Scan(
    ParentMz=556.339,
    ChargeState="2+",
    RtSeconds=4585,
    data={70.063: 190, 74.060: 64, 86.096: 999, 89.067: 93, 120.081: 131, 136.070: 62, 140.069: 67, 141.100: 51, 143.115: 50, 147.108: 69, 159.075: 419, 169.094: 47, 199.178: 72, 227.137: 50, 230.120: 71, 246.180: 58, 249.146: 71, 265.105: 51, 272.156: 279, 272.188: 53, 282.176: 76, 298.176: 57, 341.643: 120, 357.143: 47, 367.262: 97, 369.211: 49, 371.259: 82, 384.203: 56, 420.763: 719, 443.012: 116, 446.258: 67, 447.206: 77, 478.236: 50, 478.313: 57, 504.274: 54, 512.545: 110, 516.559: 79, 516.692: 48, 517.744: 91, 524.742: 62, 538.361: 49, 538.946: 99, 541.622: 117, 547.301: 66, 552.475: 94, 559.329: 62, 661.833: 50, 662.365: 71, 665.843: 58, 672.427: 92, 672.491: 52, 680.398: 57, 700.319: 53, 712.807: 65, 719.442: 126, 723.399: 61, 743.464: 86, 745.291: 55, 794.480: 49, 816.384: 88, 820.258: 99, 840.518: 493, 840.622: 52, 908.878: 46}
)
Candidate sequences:
1. TGLPALIAEVK, probability 0.99
Modified residues: none
Formula: C51H90N12O15
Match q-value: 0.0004
Protein: indole-3-glycerol-phosphate synthase (L484_004864, W9QFM4)
Position in protein: 170-180
Observed mass: 1110.663 Da
Residues the ladder does not order: T1-G2, A8-E9, V10-K11
Peak annotations: 70.06 = immonium P, 74.06 = a1, 86.10 = immonium L/I, 159.08 = b2, 246.18 = y2, 272.16 = b3, 369.21 = b4, 420.76 = y8 2+, 446.26 = y4, 672.43 = y6, 719.44 = b8-H2O, 743.46 = y7, 840.52 = y8

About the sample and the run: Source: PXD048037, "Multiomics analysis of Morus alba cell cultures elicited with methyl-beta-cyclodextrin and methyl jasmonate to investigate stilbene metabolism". Organism: Morus alba. Conditions of this sample: material: suspension culture cells; extract: total protein, phenol extraction, tryptic digest. The sample was digested using trypsin. Spectra were recorded on 6550 iFunnel Q-TOF LC/MS using CID fragmentation.